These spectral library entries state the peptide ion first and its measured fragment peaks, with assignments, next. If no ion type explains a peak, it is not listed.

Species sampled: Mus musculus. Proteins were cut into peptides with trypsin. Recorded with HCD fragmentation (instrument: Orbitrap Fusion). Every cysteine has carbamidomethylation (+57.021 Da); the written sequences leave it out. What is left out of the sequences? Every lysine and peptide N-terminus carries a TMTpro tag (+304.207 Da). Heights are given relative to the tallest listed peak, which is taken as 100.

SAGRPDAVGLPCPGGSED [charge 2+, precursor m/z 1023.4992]
217.082 6 int SE
258.090 9 int PC
299.135 8 int PGGS
392.247 8 b1
428.179 15 int PGGSE
543.207 10 y6-H2O
561.215 100 y6
614.853 23 b10++
721.247 13 y7
743.395 19 b12++
818.300 36 y8
820.431 14 b14++
888.486 22 b6
892.460 15 b16++
931.384 8 y9
956.984 10 b17++
1014.493 10 prec-H2O++
1030.594 10 a8
1058.591 6 b8
1098.586 12 b9-NH3
1115.610 12 b9
1200.707 44 a10
1228.691 43 b10
1457.788 19 a12
1485.785 10 b12
Confidence in the match: 0.99